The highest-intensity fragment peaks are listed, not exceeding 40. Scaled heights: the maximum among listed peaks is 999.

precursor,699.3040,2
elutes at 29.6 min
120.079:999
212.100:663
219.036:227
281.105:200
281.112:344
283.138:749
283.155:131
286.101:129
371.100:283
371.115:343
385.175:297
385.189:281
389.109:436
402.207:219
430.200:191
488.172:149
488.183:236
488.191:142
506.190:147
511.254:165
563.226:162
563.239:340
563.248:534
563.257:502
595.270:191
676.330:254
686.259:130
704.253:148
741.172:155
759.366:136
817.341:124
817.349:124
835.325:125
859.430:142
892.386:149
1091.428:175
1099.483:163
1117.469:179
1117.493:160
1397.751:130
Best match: DCTSVTDLPNAFD
ID confidence: fairly confident
Molecular formula: C58H88N14O24S
Theoretical neutral mass: 1396.5817 Da
Precursor mass error: +8.4 ppm
Matched intensity: 48%
Backbone bonds with an ion: 5 of 12
From protein: CD44 antigen (CD44, P16070)
Stretches of unproven order: D1-C2, T3-V5, T6-D7, P9-A11, F12-D13
Assigned peaks:
imm(F): 120.079
internal-PNA: 283.138
y5: 563.248
b4-18: 389.109
y2: 281.112
y6: 676.330
b5-18: 488.183
b2: 219.036
internal-PNAF: 430.200
b11-18: 1099.483
b11: 1117.493
y8: 892.386
b7-18: 704.253
b5: 506.190
b8: 835.325
b8-18: 817.341

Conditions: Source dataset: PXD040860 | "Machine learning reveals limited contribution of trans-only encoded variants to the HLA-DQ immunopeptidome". Sample source (organism): Homo sapiens. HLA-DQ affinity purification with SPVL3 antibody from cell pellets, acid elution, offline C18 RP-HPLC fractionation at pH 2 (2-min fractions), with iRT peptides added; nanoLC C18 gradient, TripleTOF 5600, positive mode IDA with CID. Sample details: run type: fraction series; strain: IHW09060; material: HLA-homozygous B lymphoblastoid cells; medium: RPMI with 15% fetal bovine serum and sodium pyruvate; extract: HLA-DQ-bound peptides (SPVL3 antibody affinity eluate); fraction: RP-HPLC fraction 22. A protease was not used on the sample before the peptides were measured. The experiment used TripleTOF 5600 as its mass spectrometer.